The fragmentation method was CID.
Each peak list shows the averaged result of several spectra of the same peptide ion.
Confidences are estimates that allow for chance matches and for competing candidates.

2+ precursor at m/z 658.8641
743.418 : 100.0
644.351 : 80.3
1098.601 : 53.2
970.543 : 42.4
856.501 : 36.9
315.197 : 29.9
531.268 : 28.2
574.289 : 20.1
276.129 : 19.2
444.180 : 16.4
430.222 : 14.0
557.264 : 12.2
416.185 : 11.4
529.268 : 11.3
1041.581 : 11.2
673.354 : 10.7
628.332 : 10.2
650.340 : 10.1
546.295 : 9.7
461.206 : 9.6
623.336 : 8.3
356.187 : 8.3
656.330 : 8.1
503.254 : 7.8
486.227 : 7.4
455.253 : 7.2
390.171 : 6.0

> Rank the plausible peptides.
- AFGANLVLTDPAK (prob. 99%)

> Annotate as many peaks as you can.
- 276.129: b3
- 315.197: y3
- 356.187: GANL internal
- 390.171: FGAN internal
- 430.222: y4
- 444.180: b5-17
- 461.206: b5
- 531.268: y5
- 546.295: a6
- 557.264: b6-17
- 574.289: b6
- 623.336: y12(2+)
- 644.351: y6
- 650.340: prec-17(2+)
- 656.330: b7-17
- 673.354: b7
- 743.418: y7
- 856.501: y8
- 970.543: y9
- 1041.581: y10
- 1098.601: y11

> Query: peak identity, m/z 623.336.
What appears at m/z 623.336 is y12(2+), namely the last 12 residues (FGANLVLTDPAK), charge 2+.

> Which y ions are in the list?
y3, y4, y5, y6, y7, y8, y9, y10, y11 and y12.

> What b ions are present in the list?
b3, b5, b6 and b7.

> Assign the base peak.
m/z 743.418 corresponds to y7, i.e. the last 7 residues (VLTDPAK), charge 1+.